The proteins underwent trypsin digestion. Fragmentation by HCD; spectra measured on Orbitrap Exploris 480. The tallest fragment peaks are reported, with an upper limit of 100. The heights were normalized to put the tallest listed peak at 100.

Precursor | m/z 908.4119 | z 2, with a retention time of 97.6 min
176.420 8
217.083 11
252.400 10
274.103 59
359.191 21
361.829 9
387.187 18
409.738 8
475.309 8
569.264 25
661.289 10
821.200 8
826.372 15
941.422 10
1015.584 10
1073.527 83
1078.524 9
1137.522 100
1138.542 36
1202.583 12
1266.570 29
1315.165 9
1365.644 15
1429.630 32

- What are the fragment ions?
  826.372 [y6], 1137.522 [y9], 569.264 [y9++], 1266.570 [y10], 1429.630 [y11], 217.083 [b2], 274.103 [b3], 387.187 [b4], 1073.527 [y9-CH4SO], 661.289 [b6-H2O], 359.191 [a4]

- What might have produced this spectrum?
  TDGLYEPVDM(ox)DELFR, probability 0.99

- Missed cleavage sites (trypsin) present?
  It has none.

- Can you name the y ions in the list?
  y6, y9, y10 and y11.

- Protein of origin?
  Phosphoenolpyruvate carboxykinase [GTP] (RvY_07719-1, A0A1D1VCM3, Ramazzottius varieornatus), residues 612 to 626.

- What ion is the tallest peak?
  m/z 1137.522 represents y9, namely the last 9 residues (PVDMDELFR), charge 1+.